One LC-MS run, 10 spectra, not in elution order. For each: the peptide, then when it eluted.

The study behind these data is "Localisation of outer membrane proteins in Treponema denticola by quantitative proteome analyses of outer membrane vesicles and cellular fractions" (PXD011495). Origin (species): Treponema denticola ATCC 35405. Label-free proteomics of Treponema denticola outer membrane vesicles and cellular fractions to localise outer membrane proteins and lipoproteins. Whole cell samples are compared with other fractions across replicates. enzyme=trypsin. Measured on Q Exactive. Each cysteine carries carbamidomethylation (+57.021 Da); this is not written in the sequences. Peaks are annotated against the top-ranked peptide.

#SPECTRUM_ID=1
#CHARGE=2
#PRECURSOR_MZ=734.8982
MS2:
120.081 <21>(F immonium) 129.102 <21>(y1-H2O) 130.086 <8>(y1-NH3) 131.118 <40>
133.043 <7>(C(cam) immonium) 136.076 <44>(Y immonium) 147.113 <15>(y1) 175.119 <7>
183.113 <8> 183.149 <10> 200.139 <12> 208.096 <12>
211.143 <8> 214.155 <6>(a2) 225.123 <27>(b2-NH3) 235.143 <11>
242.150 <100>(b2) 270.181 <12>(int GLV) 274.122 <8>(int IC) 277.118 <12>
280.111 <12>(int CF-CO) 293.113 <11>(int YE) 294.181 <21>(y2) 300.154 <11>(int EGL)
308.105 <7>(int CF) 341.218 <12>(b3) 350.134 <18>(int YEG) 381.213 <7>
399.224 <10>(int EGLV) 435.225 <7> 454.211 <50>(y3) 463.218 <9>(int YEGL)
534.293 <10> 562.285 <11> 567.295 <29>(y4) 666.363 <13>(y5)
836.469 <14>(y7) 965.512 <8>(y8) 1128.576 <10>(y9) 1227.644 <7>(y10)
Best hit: IQVYEGLVICFK
Probability correct: 0.99
RT: 77.1 min

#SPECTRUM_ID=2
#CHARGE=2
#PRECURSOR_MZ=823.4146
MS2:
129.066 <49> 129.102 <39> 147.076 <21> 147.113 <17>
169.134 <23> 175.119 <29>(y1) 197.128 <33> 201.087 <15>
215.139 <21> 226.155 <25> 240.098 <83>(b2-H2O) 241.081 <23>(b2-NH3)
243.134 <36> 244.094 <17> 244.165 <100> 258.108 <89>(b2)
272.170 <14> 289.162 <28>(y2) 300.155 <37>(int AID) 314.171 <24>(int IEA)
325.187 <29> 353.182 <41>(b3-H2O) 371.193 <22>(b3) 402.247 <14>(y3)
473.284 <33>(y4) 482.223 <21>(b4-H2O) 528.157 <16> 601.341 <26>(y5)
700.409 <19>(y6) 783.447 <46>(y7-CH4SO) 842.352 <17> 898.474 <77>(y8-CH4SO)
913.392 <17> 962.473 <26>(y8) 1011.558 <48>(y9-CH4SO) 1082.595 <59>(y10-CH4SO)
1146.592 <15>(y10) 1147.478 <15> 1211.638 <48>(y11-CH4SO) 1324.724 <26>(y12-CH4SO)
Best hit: EQIEAIDM(ox)VQAINR
Probability correct: 0.99
RT: 58.3 min

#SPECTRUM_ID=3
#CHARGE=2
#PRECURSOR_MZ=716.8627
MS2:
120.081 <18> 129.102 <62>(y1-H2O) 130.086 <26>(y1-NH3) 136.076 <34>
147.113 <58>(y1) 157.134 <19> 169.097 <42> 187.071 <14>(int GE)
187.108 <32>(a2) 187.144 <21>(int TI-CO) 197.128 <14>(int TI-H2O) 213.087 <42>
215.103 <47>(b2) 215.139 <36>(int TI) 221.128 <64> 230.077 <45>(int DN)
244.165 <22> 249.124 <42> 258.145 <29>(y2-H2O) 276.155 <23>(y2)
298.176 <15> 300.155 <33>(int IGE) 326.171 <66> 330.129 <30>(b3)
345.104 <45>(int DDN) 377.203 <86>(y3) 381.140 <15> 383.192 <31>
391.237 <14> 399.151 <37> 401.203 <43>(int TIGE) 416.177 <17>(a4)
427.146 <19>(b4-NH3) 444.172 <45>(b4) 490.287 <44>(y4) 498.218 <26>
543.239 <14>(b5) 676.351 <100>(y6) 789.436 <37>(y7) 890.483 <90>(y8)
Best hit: VDDNVTIGEITEK
Probability correct: 0.99
RT: 55.1 min

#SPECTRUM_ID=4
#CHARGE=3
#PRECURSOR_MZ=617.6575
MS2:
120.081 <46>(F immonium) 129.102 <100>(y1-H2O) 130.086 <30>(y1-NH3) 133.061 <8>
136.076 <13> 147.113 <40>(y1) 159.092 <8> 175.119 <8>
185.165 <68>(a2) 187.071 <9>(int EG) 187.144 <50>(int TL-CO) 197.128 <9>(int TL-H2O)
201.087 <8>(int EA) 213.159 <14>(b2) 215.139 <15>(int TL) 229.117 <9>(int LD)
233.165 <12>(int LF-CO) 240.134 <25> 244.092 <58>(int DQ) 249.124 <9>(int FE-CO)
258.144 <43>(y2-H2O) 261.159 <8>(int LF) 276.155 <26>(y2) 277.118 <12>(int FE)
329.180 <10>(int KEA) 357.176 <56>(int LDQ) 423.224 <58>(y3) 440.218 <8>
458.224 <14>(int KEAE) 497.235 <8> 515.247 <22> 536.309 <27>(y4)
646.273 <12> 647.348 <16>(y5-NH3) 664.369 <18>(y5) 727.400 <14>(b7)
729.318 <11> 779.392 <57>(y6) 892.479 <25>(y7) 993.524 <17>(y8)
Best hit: VIKEAEGMTLDQLFEK
Probability correct: 0.99
RT: 72.4 min

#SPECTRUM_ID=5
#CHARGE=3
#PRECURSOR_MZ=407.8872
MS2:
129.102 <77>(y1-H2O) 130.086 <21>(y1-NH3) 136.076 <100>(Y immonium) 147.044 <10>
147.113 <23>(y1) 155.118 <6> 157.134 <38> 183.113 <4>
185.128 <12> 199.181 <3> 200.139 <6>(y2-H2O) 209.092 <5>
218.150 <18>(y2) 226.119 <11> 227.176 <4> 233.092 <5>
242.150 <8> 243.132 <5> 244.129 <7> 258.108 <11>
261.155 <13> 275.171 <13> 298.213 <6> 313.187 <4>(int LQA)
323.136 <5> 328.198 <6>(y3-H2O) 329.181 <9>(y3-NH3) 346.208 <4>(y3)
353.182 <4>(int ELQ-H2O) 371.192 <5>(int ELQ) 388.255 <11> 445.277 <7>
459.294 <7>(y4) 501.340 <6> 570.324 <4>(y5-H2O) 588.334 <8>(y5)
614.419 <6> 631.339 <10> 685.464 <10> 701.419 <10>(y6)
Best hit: YNDKLELQAK
Probability correct: 0.99
RT: 33.9 min

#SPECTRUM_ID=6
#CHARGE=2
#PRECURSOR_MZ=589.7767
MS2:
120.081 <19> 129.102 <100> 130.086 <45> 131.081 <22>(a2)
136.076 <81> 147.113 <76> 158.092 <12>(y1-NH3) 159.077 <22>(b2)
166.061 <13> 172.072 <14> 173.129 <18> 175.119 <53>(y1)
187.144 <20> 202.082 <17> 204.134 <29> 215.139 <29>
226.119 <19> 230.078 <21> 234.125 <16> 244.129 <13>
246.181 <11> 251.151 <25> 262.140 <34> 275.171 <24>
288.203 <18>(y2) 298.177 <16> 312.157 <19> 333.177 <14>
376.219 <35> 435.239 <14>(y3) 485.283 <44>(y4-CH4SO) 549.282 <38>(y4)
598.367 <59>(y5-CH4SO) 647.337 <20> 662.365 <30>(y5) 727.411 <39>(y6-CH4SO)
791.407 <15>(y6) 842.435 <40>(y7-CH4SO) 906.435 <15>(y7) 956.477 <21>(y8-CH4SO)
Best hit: ASNDELNM(ox)LR
Probability correct: 0.99
RT: 37.8 min

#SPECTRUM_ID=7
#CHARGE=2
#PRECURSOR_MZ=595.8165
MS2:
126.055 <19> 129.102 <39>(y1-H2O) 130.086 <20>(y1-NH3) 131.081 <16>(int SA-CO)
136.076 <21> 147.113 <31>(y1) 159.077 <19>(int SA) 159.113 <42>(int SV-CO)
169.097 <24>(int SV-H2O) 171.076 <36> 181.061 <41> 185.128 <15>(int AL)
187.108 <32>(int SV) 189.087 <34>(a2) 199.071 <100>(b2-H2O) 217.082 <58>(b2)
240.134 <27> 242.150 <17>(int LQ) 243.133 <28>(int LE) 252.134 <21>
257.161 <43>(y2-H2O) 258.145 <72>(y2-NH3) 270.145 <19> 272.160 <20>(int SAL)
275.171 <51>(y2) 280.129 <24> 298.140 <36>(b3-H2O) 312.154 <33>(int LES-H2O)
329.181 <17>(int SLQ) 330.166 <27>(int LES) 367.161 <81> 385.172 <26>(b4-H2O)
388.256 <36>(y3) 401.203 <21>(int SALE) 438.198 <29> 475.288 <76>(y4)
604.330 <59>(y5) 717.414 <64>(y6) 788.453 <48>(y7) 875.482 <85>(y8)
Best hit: ESVSALESLQK
Probability correct: 0.99
RT: 49.7 min

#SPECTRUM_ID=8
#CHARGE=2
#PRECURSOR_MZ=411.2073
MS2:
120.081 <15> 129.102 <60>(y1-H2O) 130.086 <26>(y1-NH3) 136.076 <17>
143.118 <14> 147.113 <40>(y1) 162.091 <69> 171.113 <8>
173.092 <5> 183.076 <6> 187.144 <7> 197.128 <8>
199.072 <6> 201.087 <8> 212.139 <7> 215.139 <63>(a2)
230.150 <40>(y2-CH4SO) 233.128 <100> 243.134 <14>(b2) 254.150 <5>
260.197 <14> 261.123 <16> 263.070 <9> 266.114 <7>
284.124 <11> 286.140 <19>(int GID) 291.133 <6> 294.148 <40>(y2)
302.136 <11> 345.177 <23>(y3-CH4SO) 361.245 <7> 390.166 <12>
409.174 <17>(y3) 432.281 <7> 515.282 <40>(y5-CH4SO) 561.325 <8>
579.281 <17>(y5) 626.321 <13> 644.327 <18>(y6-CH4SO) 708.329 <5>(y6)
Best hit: LEGIDM(ox)K
Probability correct: 0.99
RT: 41.5 min

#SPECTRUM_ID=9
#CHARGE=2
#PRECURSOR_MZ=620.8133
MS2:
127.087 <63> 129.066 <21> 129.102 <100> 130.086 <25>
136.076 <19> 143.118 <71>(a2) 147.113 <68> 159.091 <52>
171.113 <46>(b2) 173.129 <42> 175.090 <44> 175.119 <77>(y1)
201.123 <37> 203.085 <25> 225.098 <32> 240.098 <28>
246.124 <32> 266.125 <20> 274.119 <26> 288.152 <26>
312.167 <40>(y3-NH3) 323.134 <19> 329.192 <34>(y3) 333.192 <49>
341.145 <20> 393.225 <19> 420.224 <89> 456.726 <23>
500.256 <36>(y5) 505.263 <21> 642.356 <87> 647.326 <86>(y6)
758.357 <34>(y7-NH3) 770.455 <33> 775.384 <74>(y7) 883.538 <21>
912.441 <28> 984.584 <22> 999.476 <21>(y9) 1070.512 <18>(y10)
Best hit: GIASHQFGNPGR
Probability correct: 0.99
RT: 29.4 min

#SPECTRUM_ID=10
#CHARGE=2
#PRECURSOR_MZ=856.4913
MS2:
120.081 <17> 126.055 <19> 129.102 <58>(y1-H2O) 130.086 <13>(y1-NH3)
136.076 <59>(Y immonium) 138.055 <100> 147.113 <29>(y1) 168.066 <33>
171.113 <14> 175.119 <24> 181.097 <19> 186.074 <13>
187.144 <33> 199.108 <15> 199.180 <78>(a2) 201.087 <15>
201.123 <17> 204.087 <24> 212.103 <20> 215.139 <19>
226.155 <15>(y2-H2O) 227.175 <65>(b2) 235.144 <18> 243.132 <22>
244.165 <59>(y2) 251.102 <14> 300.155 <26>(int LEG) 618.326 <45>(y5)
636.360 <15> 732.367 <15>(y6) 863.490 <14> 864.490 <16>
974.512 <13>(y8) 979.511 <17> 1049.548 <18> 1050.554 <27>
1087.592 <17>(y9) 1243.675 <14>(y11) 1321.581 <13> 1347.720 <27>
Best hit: LILEGVLNKNPNYPK
Probability correct: 0.99
RT: 62.0 min